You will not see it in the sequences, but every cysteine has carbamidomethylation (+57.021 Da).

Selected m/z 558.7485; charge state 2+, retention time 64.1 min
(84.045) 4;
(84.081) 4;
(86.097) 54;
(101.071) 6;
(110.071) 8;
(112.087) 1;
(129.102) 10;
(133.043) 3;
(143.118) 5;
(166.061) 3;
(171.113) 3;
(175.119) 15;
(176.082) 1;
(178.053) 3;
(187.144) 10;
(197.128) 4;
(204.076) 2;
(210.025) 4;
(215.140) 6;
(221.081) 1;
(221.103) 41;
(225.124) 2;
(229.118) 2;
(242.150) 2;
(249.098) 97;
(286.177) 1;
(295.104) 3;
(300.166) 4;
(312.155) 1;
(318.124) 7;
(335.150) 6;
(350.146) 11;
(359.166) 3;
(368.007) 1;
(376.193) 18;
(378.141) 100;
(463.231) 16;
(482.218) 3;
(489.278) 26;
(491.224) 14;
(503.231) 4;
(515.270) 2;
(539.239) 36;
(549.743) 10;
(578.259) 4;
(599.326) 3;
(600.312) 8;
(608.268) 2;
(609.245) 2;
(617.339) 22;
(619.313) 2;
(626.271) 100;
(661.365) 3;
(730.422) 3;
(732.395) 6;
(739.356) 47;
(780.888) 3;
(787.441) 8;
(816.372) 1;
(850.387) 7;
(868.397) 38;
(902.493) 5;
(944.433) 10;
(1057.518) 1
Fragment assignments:
84.05  a1
86.10  L/I immonium
101.07  Q immonium
110.07  H immonium
112.09  R-NH3 immonium
133.04  C(cam) immonium
175.12  y1
221.10  a2
249.10  b2
318.12  y2-NH3
335.15  y2
350.15  a3
378.14  b3
463.23  a4
482.22  y3
491.22  b4
503.23  y8 2+
539.24  y4
549.74  p-H2O 2+
578.26  b5
609.25  y5-NH3
626.27  y5
739.36  y6
850.39  y7-H2O
868.40  y7
Proposed peptides:
* (pyro)-QHEISGFCR | 0.99
PTMs: cyclisation to pyroglutamate on the N-terminus; Formula: C47H69N15O15S; Theoretical neutral mass: 1115.4818 Da; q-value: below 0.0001; Measured neutral mass: 1115.482 Da

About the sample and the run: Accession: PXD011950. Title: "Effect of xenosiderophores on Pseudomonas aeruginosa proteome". The sample is from Pseudomonas aeruginosa PAO1. Recorded for this sample: strain: PAO1; material: cell lysate; medium: iron-starvation medium. Cleavage enzyme: trypsin. Acquired on Q Exactive.